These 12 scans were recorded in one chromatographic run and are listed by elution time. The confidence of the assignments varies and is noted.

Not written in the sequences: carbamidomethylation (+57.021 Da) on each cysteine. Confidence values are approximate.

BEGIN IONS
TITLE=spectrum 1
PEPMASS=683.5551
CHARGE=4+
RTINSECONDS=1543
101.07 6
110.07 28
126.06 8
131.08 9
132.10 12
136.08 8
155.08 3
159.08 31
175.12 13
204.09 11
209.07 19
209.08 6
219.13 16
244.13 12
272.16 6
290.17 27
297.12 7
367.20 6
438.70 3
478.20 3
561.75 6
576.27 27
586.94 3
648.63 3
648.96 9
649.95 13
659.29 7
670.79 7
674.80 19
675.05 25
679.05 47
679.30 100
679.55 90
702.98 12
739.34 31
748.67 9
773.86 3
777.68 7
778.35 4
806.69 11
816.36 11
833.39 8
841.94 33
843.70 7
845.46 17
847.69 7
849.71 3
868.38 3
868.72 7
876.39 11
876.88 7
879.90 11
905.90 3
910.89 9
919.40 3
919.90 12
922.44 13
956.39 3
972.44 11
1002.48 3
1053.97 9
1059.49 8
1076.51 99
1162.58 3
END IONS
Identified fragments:
  101.07 a1+
  110.07 imm. H
  136.08 imm. Y
  175.12 y1+
  297.12 b3-NH3+
  438.70 y7++
  478.20 b9-H2O++
  576.27 y5+
  586.94 y15+++
  648.63 y17+++
  679.05 prec-H2O++++
  679.30 prec-NH3++++
  679.55 prec-NH3++++ iso1
  702.98 y18+++
  739.34 y6+
  748.67 y19+++
  773.86 y13++
  777.68 y20+++
  806.69 y21+++
  868.38 y23+++
  868.72 y23+++ iso1
  879.90 y15++
  919.40 b17-H2O++
  919.90 b17-NH3++
  956.39 b9-NH3+
  972.44 y17++
  1053.97 y18++
Leading candidate: QGQSSHYGQPDRQGQNSHYGQTDR (prob. 99%)

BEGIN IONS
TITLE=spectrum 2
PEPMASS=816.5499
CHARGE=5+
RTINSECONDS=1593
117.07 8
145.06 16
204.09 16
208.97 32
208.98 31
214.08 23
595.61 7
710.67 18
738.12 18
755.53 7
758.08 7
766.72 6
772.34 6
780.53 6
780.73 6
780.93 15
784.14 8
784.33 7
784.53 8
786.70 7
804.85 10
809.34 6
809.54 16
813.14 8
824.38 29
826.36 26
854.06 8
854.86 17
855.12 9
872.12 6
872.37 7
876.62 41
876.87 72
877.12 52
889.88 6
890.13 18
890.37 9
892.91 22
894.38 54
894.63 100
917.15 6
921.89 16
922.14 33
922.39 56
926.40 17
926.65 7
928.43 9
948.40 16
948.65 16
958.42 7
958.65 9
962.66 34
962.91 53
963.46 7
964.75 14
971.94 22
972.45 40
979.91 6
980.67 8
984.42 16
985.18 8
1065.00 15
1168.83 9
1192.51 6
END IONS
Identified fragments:
  117.07 a2+
  145.06 b2+
  214.08 b3-H2O+
  595.61 y16+++
  786.70 y22+++
  824.38 y15++
  854.06 y24+++
  892.91 y16++
  928.43 y17++
  971.94 y18++
  972.45 y8+
  1065.00 y20++
Leading candidate: GSSGSQASDSEGHSEDSDTQSVSAHGQAGPHQQSHQESTR with an M+1 precursor (prob. 60%)

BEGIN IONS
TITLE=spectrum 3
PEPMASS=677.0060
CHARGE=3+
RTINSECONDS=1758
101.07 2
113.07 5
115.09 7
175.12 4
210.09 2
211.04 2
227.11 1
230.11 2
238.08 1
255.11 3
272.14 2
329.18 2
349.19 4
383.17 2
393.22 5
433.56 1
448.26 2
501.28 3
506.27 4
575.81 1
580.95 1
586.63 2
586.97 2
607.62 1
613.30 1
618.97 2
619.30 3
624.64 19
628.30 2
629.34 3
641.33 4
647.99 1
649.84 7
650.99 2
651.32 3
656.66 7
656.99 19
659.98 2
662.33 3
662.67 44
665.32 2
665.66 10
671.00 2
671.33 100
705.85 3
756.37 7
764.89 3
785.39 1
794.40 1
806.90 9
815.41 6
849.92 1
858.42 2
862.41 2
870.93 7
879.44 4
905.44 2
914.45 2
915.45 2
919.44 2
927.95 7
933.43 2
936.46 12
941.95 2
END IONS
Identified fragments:
  101.07 imm. Q
  175.12 y1+
  230.11 int. QT
  255.11 b2-NH3+
  272.14 b2+
  383.17 b3-NH3+
  393.22 y6++
  501.28 y4+
  506.27 y8++
  575.81 y9-NH3++
  586.63 y14+++
  586.97 y14+++ iso1
  629.34 y5+
  641.33 y10-NH3++
  649.84 y10++
  671.00 prec-H2O+++
  671.33 prec-NH3+++
  705.85 y11-NH3++
  756.37 y12-NH3++
  764.89 y12++
  806.90 y13-NH3++
  815.41 y13++
  870.93 y14-NH3++
  879.44 y14++
  919.44 b15-NH3++
  927.95 b15++
Leading candidate: RN(deam)QTTEMRPERQPQTR (prob. 98%)

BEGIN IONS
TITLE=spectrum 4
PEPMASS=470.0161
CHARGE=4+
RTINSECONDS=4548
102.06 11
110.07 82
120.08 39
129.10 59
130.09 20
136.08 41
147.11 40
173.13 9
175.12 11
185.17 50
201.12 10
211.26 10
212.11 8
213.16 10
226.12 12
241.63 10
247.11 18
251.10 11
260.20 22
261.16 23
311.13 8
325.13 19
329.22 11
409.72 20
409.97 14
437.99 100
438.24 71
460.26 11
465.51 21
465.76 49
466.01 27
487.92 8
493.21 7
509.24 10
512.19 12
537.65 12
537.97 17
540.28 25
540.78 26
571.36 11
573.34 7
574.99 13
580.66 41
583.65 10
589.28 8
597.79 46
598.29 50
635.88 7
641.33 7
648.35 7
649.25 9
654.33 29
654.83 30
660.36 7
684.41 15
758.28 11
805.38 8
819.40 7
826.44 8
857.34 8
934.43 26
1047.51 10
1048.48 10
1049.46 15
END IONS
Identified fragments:
  102.06 imm. E
  110.07 imm. H
  129.10 y1-H2O+
  130.09 y1-NH3+
  147.11 y1+
  212.11 b3++
  247.11 b4-NH3++
  260.20 y2+
  465.51 prec-H2O++++
  465.76 prec-NH3++++
  466.01 prec-NH3++++ iso1
  487.92 b12+++
  493.21 b4-NH3+
  537.65 y13+++
  571.36 y9++
  580.66 y14+++
  589.28 b5-H2O+
  635.88 y10++
  684.41 y11++
Leading candidate: HERSPEVLREIDRLK (prob. 99%)

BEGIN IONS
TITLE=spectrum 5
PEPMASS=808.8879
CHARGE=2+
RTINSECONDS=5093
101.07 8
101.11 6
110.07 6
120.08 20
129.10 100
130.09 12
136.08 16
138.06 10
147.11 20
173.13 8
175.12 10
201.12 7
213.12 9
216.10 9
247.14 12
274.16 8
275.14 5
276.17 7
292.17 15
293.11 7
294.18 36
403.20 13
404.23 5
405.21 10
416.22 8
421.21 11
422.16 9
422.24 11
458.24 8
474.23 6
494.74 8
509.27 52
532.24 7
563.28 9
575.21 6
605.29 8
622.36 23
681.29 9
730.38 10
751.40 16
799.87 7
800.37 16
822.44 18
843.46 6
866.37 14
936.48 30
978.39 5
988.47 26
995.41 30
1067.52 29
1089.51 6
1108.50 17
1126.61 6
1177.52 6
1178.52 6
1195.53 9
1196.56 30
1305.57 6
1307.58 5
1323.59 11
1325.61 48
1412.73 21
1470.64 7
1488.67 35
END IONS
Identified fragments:
  101.07 imm. Q
  101.11 a1+
  120.08 imm. F
  129.10 y1-H2O+
  130.09 y1-NH3+
  136.08 imm. Y
  147.11 y1+
  173.13 int. IS-CO
  201.12 int. IS
  216.10 int. SQ
  274.16 b2-H2O+
  275.14 b2-NH3+
  276.17 y2-H2O+
  292.17 b2+
  293.11 int. YE
  294.18 y2+
  403.20 b3-H2O+
  404.23 y3-H2O+
  405.21 y3-NH3+
  421.21 b3+
  422.16 int. YEE
  422.24 y3+
  509.27 y4+
  532.24 b4-H2O+
  622.36 y5+
  681.29 b5+
  751.40 y6+
  800.37 prec-NH3++
  822.44 y7+
  866.37 b7+
  936.48 y8+
  978.39 b8-NH3+
  995.41 b8+
  1067.52 y9+
  1108.50 b9+
  1177.52 b10-H2O+
  1178.52 b10-H2O+ iso1
  1195.53 b10+
  1196.56 y10+
  1323.59 b11+
  1325.61 y11+
  1488.67 y12+
Leading candidate: KYEEMNAEISQFK (prob. 99%)

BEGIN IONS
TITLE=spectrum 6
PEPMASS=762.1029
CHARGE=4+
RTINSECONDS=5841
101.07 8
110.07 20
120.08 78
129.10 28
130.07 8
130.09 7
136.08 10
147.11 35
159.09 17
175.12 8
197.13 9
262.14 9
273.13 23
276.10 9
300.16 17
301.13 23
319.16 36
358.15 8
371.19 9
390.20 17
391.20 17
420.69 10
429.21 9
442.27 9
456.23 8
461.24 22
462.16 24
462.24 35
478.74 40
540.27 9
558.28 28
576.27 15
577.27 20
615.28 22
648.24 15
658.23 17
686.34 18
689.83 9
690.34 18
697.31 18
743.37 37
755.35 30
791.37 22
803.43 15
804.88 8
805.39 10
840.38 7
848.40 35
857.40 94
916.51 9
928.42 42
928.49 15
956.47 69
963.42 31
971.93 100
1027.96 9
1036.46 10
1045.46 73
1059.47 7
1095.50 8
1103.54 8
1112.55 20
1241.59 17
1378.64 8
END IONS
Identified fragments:
  101.07 imm. Q
  110.07 imm. H
  120.08 imm. F
  129.10 y1-H2O+
  130.09 y1-NH3+
  136.08 imm. Y
  147.11 y1+
  159.09 imm. W
  273.13 int. HY-CO
  301.13 int. HY
  420.69 b7-NH3++
  429.21 b7++
  478.74 b8++
  540.27 y4+
  558.28 b4+
  686.34 b5+
  689.83 y11++
  697.31 y17+++
  743.37 b6+
  755.35 y12++
  791.37 y6+
  804.88 y13++
  805.39 y13++ iso1
  840.38 b7-NH3+
  848.40 y14++
  857.40 b7+
  956.47 b8+
  963.42 y16-NH3++
  971.93 y16++
  1036.46 y17-H2O++
  1045.46 y17++
  1103.54 b9+
  1112.55 y9+
  1241.59 y10+
  1378.64 y11+
Leading candidate: SRWQQGNVFSCSVMHEALHNHYTQ(deam)K (prob. 85%); alternatively SRWQQGNVFSCSVMHEALHN(deam)HYTQK (prob. 10%)
These differ only in where the modification sits.

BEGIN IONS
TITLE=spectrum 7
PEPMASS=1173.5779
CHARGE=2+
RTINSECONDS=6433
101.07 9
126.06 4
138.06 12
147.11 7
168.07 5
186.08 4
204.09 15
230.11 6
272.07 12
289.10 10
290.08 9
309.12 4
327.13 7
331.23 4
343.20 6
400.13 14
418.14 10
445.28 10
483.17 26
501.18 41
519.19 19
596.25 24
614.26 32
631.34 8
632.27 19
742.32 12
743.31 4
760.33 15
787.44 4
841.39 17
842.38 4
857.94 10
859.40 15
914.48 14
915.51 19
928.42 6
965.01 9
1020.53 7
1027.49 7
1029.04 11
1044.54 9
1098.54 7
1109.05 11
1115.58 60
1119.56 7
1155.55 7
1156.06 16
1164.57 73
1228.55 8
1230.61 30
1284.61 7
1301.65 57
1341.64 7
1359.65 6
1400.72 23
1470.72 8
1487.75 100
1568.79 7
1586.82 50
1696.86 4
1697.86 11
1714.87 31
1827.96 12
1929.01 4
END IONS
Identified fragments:
  101.07 imm. Q
  147.11 y1+
  230.11 int. QT
  272.07 b2-H2O+
  289.10 int. CQ
  290.08 b2+
  331.23 y3+
  343.20 int. QTL
  400.13 b3-H2O+
  418.14 b3+
  445.28 y4+
  501.18 b4-H2O+
  519.19 b4+
  614.26 b5-H2O+
  631.34 y6+
  632.27 b5+
  742.32 b6-H2O+
  743.31 b6-NH3+
  760.33 b6+
  787.44 y7+
  841.39 b7-H2O+
  842.38 b7-NH3+
  857.94 y16++
  859.40 b7+
  914.48 y17++
  915.51 y8+
  928.42 b8-H2O+
  965.01 y18++
  1020.53 y19-NH3++
  1027.49 b9-H2O+
  1029.04 y19++
  1044.54 y9+
  1109.05 y20++
  1115.58 y10+
  1164.57 prec-H2O++
  1230.61 y11+
  1301.65 y12+
  1400.72 y13+
  1470.72 y14-NH3+
  1487.75 y14+
  1568.79 y15-H2O+
  1586.82 y15+
  1696.86 y16-H2O+
  1697.86 y16-NH3+
  1714.87 y16+
  1827.96 y17+
  1929.01 y18+
Leading candidate: Q(deam)CQTLQVSVADAEQRGENALK (prob. 99%)

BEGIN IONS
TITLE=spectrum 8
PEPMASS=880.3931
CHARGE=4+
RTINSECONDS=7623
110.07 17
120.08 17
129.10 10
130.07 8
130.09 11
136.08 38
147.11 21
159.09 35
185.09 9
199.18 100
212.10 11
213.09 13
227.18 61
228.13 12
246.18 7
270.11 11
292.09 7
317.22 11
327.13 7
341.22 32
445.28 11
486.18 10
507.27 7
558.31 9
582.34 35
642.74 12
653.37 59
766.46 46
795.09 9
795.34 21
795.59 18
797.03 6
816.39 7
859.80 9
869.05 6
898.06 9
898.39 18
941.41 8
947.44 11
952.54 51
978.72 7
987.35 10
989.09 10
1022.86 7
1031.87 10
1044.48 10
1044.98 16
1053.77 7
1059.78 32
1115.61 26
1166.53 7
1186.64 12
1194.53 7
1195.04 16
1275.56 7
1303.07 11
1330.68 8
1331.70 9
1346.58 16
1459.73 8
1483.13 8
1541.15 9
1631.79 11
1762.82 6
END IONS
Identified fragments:
  110.07 imm. H
  129.10 y1-H2O+
  130.09 y1-NH3+
  136.08 imm. Y
  147.11 y1+
  159.09 imm. W
  185.09 int. PD-CO
  199.18 a2+
  212.10 int. NP
  213.09 int. PD
  227.18 b2+
  228.13 int. IN
  246.18 y2+
  270.11 int. PDG
  317.22 y3+
  327.13 int. NPD
  341.22 b3+
  445.28 y4+
  486.18 int. PDGSE
  558.31 y9++
  582.34 y5+
  653.37 y6+
  766.46 y7+
  795.09 y30++++
  795.34 y30++++ iso1
  795.59 y30++++ iso2
  816.39 y15++
  869.05 y24+++
  898.06 y25+++
  898.39 y25+++ iso1
  947.44 y17++
  952.54 y8+
  989.09 y28+++
  1044.48 y19++
  1044.98 y19++ iso1
  1059.78 y30+++
  1115.61 y9+
  1186.64 y10+
  1194.53 y22++
  1303.07 y24++
  1330.68 y12+
  1331.70 y12+ iso1
  1346.58 y25++
  1459.73 y13+
  1483.13 y28++
  1631.79 y15+
  1762.82 y16+
Leading candidate: LINPDGSESGCGGWGHMMGDEGSAYWIAHQAVK with an M+1 precursor (prob. 90%)

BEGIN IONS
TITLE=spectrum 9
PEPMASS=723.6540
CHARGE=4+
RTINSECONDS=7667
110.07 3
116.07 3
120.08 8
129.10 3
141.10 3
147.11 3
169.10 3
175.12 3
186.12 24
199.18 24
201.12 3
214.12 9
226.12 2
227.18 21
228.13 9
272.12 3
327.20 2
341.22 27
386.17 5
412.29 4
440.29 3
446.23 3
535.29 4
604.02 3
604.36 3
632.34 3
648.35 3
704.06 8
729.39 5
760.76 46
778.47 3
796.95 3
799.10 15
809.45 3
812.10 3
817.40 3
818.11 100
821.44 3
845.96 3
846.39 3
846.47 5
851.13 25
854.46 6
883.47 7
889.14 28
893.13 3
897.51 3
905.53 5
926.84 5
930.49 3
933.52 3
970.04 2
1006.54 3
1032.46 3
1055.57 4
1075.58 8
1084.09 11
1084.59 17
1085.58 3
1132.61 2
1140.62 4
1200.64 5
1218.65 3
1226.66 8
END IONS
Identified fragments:
  120.08 imm. F
  175.12 y1+
  186.12 int. NV-CO
  199.18 a2+
  201.12 int. TV
  214.12 int. NV
  227.18 b2+
  228.13 int. LN
  272.12 int. VGD
  327.20 int. LNV
  341.22 b3+
  386.17 int. NVGD
  412.29 a4+
  440.29 b4+
  604.02 y16+++
  604.36 int. PVRPGP
  704.06 y19+++
  760.76 y21+++
  778.47 y7+
  796.95 y14-NH3++
  799.10 y22+++
  818.11 y23+++
  851.13 y24+++
  889.14 y25+++
  905.53 y16++
  926.84 y26+++
  970.04 y17++
  1055.57 y19++
  1075.58 y20-NH3++
  1084.09 y20++
  1084.59 y20++ iso1
  1140.62 y21++
  1226.66 y23++
Leading candidate: ILNVGDIGGNETVTLRQSFVPVRPGPR (prob. 90%)

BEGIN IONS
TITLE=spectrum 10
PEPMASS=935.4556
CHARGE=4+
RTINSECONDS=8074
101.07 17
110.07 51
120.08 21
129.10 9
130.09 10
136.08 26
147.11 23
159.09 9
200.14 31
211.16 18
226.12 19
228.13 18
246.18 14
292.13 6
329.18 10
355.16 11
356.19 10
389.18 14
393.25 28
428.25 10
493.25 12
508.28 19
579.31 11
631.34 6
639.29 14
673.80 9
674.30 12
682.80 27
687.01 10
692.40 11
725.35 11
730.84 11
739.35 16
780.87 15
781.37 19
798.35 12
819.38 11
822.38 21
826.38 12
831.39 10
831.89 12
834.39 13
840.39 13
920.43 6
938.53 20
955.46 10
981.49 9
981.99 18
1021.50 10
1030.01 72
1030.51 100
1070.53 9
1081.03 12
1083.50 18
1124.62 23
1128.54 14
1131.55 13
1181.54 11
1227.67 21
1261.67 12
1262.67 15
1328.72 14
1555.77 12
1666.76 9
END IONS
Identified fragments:
  101.07 imm. Q
  110.07 imm. H
  120.08 imm. F
  129.10 y1-H2O+
  130.09 y1-NH3+
  136.08 imm. Y
  147.11 y1+
  159.09 imm. W
  200.14 a2+
  228.13 b2+
  246.18 y2+
  356.19 b3+
  393.25 y3+
  493.25 b4+
  508.28 y4+
  579.31 y5+
  631.34 y10++
  639.29 b10++
  673.80 b11-H2O++
  674.30 b11-NH3++
  682.80 b11++
  687.01 y17+++
  692.40 y6+
  739.35 b12++
  780.87 b13-H2O++
  781.37 b13-H2O++ iso1
  819.38 b6+
  826.38 b21+++
  831.39 b14-H2O++
  831.89 b14-H2O++ iso1
  840.39 b14++
  920.43 b7+
  938.53 y8+
  981.49 y16++
  981.99 y16++ iso1
  1021.50 y17-NH3++
  1030.01 y17++
  1030.51 y17++ iso1
  1083.50 b8+
  1124.62 y9+
  1261.67 y10+
  1262.67 y10+ iso1
Leading candidate: NLQHYYTYHGSLTTPPCTENVHWFVLADFVK with an M+1 precursor (prob. 85%)

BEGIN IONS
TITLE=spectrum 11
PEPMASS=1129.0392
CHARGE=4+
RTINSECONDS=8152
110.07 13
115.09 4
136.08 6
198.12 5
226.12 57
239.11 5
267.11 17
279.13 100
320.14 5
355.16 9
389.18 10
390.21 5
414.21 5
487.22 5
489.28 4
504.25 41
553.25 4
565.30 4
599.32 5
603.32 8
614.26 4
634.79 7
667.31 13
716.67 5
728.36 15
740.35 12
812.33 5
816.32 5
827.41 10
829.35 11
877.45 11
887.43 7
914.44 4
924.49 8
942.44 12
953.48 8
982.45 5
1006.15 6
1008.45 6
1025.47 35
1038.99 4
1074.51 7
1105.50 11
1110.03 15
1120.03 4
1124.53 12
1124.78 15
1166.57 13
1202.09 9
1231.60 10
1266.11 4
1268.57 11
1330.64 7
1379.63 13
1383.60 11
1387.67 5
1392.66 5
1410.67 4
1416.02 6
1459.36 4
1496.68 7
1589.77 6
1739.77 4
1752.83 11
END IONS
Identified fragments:
  110.07 imm. H
  136.08 imm. Y
  239.11 a2+
  267.11 b2+
  320.14 b3-H2O+
  390.21 y3+
  414.21 y7++
  489.28 y4+
  553.25 y9++
  603.32 y5+
  614.26 b5+
  634.79 y10++
  716.67 b19+++
  740.35 b20+++
  816.32 b7+
  827.41 y7+
  887.43 b24+++
  942.44 y8+
  982.45 b17++
  1006.15 b27+++
  1038.99 b18++
  1074.51 b19++
  1105.50 y9+
  1110.03 b20++
  1124.53 prec-NH3++++
  1124.78 prec-NH3++++ iso1
  1166.57 b21++
  1202.09 b22++
  1266.11 b23++
  1268.57 y10+
  1330.64 b24++
  1383.60 y11+
  1416.02 y37+++
  1496.68 y12+
  1739.77 y14+
Leading candidate: HEAFESDLAAHQDRVEQIAAIAQELNELDYYDSHNVNTR with an M+1 precursor (prob. 90%)

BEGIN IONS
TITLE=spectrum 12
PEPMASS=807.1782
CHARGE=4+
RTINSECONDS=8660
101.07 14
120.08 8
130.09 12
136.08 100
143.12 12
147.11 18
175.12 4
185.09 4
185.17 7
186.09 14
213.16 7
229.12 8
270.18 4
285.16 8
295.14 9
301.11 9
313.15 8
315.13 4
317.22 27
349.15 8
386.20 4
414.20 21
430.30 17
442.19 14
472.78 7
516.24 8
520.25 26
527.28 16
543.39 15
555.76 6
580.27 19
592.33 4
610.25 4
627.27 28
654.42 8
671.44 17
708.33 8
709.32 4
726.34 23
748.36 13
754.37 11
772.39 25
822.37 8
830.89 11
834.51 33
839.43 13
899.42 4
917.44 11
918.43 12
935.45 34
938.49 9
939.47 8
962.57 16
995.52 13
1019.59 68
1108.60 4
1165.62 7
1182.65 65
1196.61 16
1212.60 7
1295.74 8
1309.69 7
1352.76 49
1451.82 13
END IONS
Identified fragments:
  101.07 imm. Q
  130.09 y1-NH3+
  136.08 imm. Y
  147.11 y1+
  185.09 int. PS
  185.17 int. VL-CO
  186.09 int. GQ
  213.16 int. VL
  229.12 b2+
  270.18 int. LVG
  285.16 int. GQV
  295.14 int. PSQ-H2O
  301.11 int. DGQ
  313.15 int. PSQ
  315.13 int. QEG
  317.22 y3+
  349.15 int. YGQ
  386.20 a4+
  414.20 b4+
  430.30 y4+
  442.19 int. PSQE
  527.28 b5+
  543.39 y5+
  627.27 int. PSQEGQ
  654.42 y6-NH3+
  671.44 y6+
  754.37 b8-H2O+
  772.39 b8+
  834.51 y7+
  917.44 b9-H2O+
  918.43 b9-H2O+ iso1
  935.45 b9+
  962.57 y8+
  1019.59 y9+
  1165.62 y10-NH3+
  1182.65 y10+
  1295.74 y11+
  1352.76 y12+
  1451.82 y13+
Leading candidate: LDGQISSAYPSQEGQVLVGIYGQYQLLGIK with an M+1 precursor (prob. 90%)

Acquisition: This one is from Homo sapiens. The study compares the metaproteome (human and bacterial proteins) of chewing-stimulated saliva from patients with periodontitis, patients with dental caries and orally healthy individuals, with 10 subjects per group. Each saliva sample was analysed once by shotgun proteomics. The sample: material: stimulated saliva; extract: LysC and trypsin digest; method: nano-LC C18 reversed phase, Q Exactive HF, top12 DDA HCD. Proteins were digested with trypsin. Peptides were fragmented with HCD.